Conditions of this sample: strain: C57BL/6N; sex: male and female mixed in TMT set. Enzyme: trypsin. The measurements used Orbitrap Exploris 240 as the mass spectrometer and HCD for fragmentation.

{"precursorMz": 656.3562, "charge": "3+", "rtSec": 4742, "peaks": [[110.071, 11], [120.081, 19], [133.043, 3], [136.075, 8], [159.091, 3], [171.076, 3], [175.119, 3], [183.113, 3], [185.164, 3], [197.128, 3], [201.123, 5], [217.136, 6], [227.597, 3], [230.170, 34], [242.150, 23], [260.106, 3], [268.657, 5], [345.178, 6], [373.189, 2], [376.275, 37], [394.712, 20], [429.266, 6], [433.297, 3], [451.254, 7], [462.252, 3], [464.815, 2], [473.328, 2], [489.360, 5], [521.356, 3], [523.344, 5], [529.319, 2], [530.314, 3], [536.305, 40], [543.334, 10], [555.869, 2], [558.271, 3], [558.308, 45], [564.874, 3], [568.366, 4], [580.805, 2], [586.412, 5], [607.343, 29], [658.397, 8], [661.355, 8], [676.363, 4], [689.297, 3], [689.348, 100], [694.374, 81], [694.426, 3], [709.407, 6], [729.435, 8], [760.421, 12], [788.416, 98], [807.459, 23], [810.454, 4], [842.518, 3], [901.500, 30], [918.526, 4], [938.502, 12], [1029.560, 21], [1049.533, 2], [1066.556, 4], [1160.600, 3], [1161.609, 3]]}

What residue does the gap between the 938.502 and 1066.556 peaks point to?
The gap comes to 128.054. The residue that fits is glutamine (Q), residue mass 128.059.

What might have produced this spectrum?
[+229.1629]-GAAEMVLQMISAC[+57.0215]K[+229.1629] (firm, 99%)

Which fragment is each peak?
{"133.043": "immonium C(cam)", "183.113": "internal IS-18", "201.123": "internal IS", "230.170": "cleaved tag", "242.150": "internal LQ", "260.106": "internal QM", "268.657": "y2^2", "373.189": "internal LQM", "376.275": "y1", "429.266": "b3", "530.314": "a4", "536.305": "y2", "558.308": "b4", "607.343": "y3", "661.355": "a5", "676.363": "y4-18", "689.348": "b5", "694.374": "y4", "760.421": "a6", "788.416": "b6", "807.459": "y5", "901.500": "b7", "938.502": "y6", "1029.560": "b8", "1049.533": "y7-17", "1066.556": "y7", "1160.600": "b9", "1161.609": "b9 isotope"}